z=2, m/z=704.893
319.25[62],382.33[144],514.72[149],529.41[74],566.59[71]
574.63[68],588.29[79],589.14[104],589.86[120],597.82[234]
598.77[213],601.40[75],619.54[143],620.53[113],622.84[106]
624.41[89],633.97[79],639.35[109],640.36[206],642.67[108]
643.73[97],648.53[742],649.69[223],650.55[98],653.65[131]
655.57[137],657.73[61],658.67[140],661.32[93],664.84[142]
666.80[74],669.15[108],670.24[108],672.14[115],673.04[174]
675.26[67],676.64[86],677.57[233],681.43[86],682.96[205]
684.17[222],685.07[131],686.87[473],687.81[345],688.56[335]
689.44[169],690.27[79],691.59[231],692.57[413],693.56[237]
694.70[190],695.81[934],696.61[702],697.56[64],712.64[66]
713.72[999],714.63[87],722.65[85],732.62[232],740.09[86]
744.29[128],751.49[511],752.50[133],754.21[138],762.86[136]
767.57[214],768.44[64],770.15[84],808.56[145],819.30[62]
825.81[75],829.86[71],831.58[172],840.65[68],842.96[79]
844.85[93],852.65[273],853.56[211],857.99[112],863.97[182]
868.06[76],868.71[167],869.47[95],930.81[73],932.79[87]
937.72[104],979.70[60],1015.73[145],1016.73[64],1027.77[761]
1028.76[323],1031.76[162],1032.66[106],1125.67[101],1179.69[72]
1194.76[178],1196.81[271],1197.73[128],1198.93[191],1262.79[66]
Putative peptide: LPGNPVVIQATGDK
Chance of being right: 0.99
Mods: none | Theoretical neutral mass: 1407.7722 Da | Intensity explained: 24% | Cleavages seen: 9 of 13
Labelled peaks: 319.25 -> y3 | 619.54 -> y6 | 732.62 -> y7 | 831.58 -> y8 | 930.81 -> y9 | 1027.77 -> y10 | 514.72 -> y10 2+ | 1198.93 -> y12 | 648.53 -> y13 2+ | 382.33 -> b4 | 677.57 -> b7 | 1262.79 -> b13 | 601.40 -> y6-H2O | 695.81 -> precursor-H2O 2+ | 1028.76 -> y10 isotope

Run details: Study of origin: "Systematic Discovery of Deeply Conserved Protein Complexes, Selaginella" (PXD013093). The sample derives from Selaginella moellendorffii. Conditions of this sample: run type: fraction series; material: green tissue; extract: native protein extract, size exclusion chromatography; fraction: SEC fraction 12. enzyme=trypsin. Acquisition was done on Orbitrap Fusion Lumos. MS2 resolution: low (0.5 m/z tolerance).